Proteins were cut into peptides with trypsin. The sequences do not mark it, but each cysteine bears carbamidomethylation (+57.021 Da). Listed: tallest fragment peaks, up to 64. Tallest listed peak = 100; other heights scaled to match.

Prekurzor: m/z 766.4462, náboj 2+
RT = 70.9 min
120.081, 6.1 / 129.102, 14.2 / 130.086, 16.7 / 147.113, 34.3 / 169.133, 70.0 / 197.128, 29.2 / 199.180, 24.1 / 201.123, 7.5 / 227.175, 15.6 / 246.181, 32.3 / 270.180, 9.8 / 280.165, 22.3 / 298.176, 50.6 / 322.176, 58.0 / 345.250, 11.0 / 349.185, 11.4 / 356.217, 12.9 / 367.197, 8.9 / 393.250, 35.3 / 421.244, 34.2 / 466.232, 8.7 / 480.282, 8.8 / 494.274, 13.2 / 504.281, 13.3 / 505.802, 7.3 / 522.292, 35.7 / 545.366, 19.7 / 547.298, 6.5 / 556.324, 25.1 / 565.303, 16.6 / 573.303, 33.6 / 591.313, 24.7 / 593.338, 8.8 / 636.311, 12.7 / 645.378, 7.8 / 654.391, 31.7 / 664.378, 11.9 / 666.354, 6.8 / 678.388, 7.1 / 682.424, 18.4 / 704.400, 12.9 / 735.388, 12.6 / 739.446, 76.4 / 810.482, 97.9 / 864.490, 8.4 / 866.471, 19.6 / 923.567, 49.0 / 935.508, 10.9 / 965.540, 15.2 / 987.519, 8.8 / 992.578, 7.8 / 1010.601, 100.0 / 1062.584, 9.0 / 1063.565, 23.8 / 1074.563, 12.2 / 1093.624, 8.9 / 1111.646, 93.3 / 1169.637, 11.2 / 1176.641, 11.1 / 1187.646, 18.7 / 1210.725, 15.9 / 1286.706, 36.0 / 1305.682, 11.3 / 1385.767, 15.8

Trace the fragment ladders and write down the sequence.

The neutral mass of the precursor (m/z 766.4462, 2+) is 1530.878 Da.

y series from the C-terminal end, starting value H2O + H+ (19.018):
y1 147.113: +128.095 = K
y2 246.181: +99.068 = V
y3 345.250: +99.069 = V
y5 545.366: +200.116 = a mass that would fit L/I + S, or T + V
y6 682.424: +137.058 = H
y7 739.446: +57.022 = G
y8 810.482: +71.036 = A
y9 923.567: +113.085 = L/I
y10 1010.601: +87.034 = S
y11 1111.646: +101.045 = T
y12 1210.725: +99.079 = V
Step from the last y ion to MH+: 321.16 = an unread stretch

b ladder as read from the N-terminus, with a proton (1.007) as the base:
b ion 322.176: +321.169 = an unread stretch
b ion 421.244: +99.068 = V
b ion 522.292: +101.048 = T
b ion 987.519: +465.227 = an unread stretch
b ion 1074.563: +87.044 = S
b ion 1187.646: +113.083 = L/I
b ion 1286.706: +99.060 = V
b ion 1385.767: +99.061 = V
The last b ion falls 128.11 short of MH+ minus water, which corresponds to K

Result: <321.169>VTSLAGHSLVVK, incomplete where a mass is shown. Each L may be isoleucine.

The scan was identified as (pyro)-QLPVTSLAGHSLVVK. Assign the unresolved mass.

321.169 = (pyro)-QLP (calculated 321.169)
Peptide mass: 1530.877 Da (calculated).

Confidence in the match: almost certain
Assignments: y1 = 147.113, y2 = 246.181, y3 = 345.250, y5 = 545.366, y6 = 682.424, y7 = 739.446, y8 = 810.482, y9 = 923.567, y10 = 1010.601, y10^2 = 505.802, y11 = 1111.646, y11^2 = 556.324, y12 = 1210.725, y13^2 = 654.391, b3 = 322.176, b4 = 421.244, b5 = 522.292, b10 = 987.519, b11 = 1074.563, b12 = 1187.646, b13 = 1286.706, b14 = 1385.767, y1-H2O = 129.102, y1-NH3 = 130.086, y10-H2O = 992.578, y11-H2O = 1093.624, y13-H2O^2 = 645.378, b5-H2O = 504.281, b6-H2O = 591.313, b7-H2O = 704.400, b12-H2O = 1169.637, a2 = 197.128, a4 = 393.250, int(VT) = 201.123, int(PVT-H2O) = 280.165, int(PVT) = 298.176